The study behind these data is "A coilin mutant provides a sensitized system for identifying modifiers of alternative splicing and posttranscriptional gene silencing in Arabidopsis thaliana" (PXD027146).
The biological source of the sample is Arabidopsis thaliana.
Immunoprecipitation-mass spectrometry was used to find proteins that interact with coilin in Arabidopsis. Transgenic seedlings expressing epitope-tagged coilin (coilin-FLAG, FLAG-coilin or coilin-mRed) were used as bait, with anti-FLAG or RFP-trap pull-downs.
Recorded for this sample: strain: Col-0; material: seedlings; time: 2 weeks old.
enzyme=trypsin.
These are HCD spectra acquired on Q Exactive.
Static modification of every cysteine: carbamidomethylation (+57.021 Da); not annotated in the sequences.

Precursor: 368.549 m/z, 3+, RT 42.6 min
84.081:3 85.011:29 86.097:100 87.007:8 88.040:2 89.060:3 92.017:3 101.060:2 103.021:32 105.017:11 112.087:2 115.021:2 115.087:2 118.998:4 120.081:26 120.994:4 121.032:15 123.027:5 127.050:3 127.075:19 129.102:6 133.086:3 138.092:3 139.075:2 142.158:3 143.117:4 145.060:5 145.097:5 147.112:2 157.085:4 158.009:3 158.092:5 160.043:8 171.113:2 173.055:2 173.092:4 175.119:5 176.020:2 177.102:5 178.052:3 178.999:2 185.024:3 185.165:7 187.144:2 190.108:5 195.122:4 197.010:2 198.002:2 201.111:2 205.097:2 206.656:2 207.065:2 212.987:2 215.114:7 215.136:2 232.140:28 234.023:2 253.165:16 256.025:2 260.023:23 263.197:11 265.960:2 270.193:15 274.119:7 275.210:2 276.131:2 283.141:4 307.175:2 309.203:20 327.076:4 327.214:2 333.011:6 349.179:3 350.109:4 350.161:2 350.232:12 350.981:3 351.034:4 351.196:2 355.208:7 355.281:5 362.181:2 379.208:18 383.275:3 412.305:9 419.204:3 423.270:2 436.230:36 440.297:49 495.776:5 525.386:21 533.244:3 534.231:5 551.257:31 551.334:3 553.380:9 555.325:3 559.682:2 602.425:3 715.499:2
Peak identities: y1 +R 175.119, y2 +G 232.140, y3 +F 379.208, y3 2+ 190.108, y4 +G 436.230, y8 3+ 307.175, y9 2+ +A 495.776, b5 555.325, y1-NH3 158.092, y2-NH3 215.114, y3-NH3 362.181, y4-NH3 419.204, L/I immonium 86.097, D immonium 88.040, R-NH3 immonium 112.087, F immonium 120.081
Candidate sequences:
1) LADRVLGFGR: near certain, 99%
Modified residues: none | Molecular formula: C49H82N16O13 | Theoretical neutral mass: 1102.6247 Da | Matched intensity: 31% | Cleavages seen: 7 of 9 | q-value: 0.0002 | Protein match: Pectate lyase (AN1_LOCUS1561, A0A654EBD6) | Location: 124-133 | Species: Arabidopsis thaliana